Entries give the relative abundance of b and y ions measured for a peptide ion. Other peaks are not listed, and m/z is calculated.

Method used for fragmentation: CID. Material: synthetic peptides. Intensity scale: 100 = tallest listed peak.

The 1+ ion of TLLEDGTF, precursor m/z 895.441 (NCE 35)
```
324.155|2.2 (y3)
328.223|5.6 (b3)
439.182|5.6 (y4)
457.266|10.0 (b4)
568.225|14.4 (y5)
572.293|24.4 (b5)
629.314|21.1 (b6)
681.309|35.5 (y6)
730.362|100.0 (b7)
794.393|2.2 (y7)
```

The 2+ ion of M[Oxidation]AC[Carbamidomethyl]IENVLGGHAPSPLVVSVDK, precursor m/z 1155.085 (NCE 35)
```
361.208|17.7 (y3)
379.110|5.9 (b3)
448.240|20.6 (y4)
492.194|11.8 (b4)
547.309|11.8 (y5)
621.237|23.5 (b5)
653.362|2.9 (y13^2)
738.414|5.9 (y15^2)
832.400|20.6 (b16^2)
834.348|5.9 (b7)
844.970|5.9 (y17^2)
856.514|23.5 (y8)
931.469|17.7 (b18^2)
943.546|11.8 (y9)
947.432|5.9 (b8)
966.033|8.8 (y19^2)
974.985|11.8 (b19^2)
1004.454|38.2 (b9)
1024.519|29.4 (b20^2)
1040.599|100.0 (y10)
1046.049|32.3 (y20^2)
1061.475|26.5 (b10)
1082.032|8.8 (b21^2)
1111.636|64.7 (y11)
1198.534|11.8 (b11)
1248.695|20.6 (y12)
1269.571|47.1 (b12)
1362.738|50.0 (y14)
1366.624|14.7 (b13)
1453.656|8.8 (b14)
1475.822|26.5 (y15)
1574.890|8.8 (y16)
1663.793|20.6 (b16)
1688.933|14.7 (y17)
1762.861|17.7 (b17)
1817.976|5.9 (y18)
1861.930|11.8 (b18)
1948.962|2.9 (b19)
```

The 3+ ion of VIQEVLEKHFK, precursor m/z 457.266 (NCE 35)
```
213.160|7.0 (b2)
515.290|4.0 (y8^2)
579.319|100.0 (y9^2)
635.861|13.0 (y10^2)
```

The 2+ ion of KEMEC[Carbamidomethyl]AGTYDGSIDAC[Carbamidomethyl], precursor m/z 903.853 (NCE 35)
```
258.145|1.0 (b2)
365.113|29.0 (y3)
389.185|7.0 (b3)
454.186|2.0 (b8^2)
478.197|16.0 (y4)
518.228|19.0 (b4)
535.718|3.0 (b9^2)
565.229|6.0 (y5)
593.231|3.0 (b10^2)
621.742|3.0 (b11^2)
622.250|23.0 (y6)
665.258|9.0 (b12^2)
678.259|26.0 (b5)
721.800|18.0 (b13^2)
737.277|46.0 (y7)
749.296|74.0 (b6)
779.313|42.0 (b14^2)
806.317|83.0 (b7)
814.832|83.0 (b15^2)
907.365|5.0 (b8)
1001.388|19.0 (y9)
1058.410|52.0 (y10)
1070.428|87.0 (b9)
1129.447|26.0 (y11)
1185.455|69.0 (b10)
1242.477|16.0 (b11)
1289.477|23.0 (y12)
1329.509|39.0 (b12)
1418.520|11.0 (y13)
1442.593|100.0 (b13)
1549.560|4.0 (y14)
1557.620|50.0 (b14)
1628.657|50.0 (b15)
```

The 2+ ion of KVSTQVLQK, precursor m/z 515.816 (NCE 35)
```
228.171|2.0 (b2)
275.171|3.0 (y2)
388.255|4.0 (y3)
416.250|1.0 (b4)
487.324|100.0 (y4)
615.382|2.0 (y5)
643.377|5.0 (b6)
716.430|3.0 (y6)
756.461|7.0 (b7)
803.462|24.0 (y7)
884.520|6.0 (b8)
902.531|14.0 (y8)
```

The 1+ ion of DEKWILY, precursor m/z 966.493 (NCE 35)
```
373.172|5.0 (b3)
559.251|25.0 (b4)
594.329|3.0 (y4)
672.335|65.0 (b5)
722.424|8.0 (y5)
785.419|100.0 (b6)
851.466|11.0 (y6)
```

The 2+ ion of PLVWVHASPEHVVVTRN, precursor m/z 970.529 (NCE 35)
```
310.213|6.0 (b3)
390.210|3.0 (y3)
489.278|5.0 (y4)
494.274|4.0 (b9^2)
496.292|19.0 (b4)
569.304|2.0 (y10^2)
588.346|16.0 (y5)
595.360|28.0 (b5)
604.823|3.0 (y11^2)
627.325|1.0 (b11^2)
673.352|16.0 (y12^2)
676.859|3.0 (b12^2)
687.415|8.0 (y6)
722.886|11.0 (y13^2)
726.393|3.0 (b13^2)
732.419|37.0 (b6)
775.928|6.0 (b14^2)
803.456|50.0 (b7)
815.926|33.0 (y14^2)
824.474|21.0 (y7)
826.451|3.0 (b15^2)
865.460|29.0 (y15^2)
890.488|42.0 (b8)
904.502|65.0 (b16^2)
922.002|16.0 (y16^2)
953.516|29.0 (y8)
987.541|1.0 (b9)
1050.569|68.0 (y9)
1116.584|17.0 (b10)
1137.601|93.0 (y10)
1208.638|68.0 (y11)
1253.643|8.0 (b11)
1345.697|100.0 (y12)
1352.711|16.0 (b12)
1444.766|17.0 (y13)
1451.779|14.0 (b13)
1550.848|13.0 (b14)
1630.845|4.0 (y14)
1651.896|2.0 (b15)
```

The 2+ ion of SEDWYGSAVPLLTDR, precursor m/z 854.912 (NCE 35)
```
332.109|2.0 (b3)
391.194|6.0 (y3)
504.278|4.0 (y4)
518.188|5.0 (b4)
617.362|1.0 (y5)
681.251|11.0 (b5)
689.362|3.0 (y12^2)
714.414|100.0 (y6)
738.273|4.0 (b6)
813.483|25.0 (y7)
825.305|5.0 (b7)
884.520|11.0 (y8)
896.342|11.0 (b8)
971.552|7.0 (y9)
995.411|43.0 (b9)
1028.573|34.0 (y10)
1191.637|14.0 (y11)
1205.547|2.0 (b11)
1318.631|6.0 (b12)
1419.679|1.0 (b13)
```

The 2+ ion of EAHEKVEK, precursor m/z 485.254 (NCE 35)
```
385.214|12.5 (y6^2)
412.201|6.2 (b7^2)
420.732|6.2 (y7^2)
467.188|100.0 (b4)
503.319|12.5 (y4)
823.394|12.5 (b7)
```

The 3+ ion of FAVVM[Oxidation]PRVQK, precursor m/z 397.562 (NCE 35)
```
219.113|13.0 (b2)
318.181|2.0 (b3)
387.718|4.0 (y6^2)
437.252|19.0 (y7^2)
486.787|100.0 (y8^2)
522.305|15.0 (y9^2)
522.787|12.0 (b9^2)
```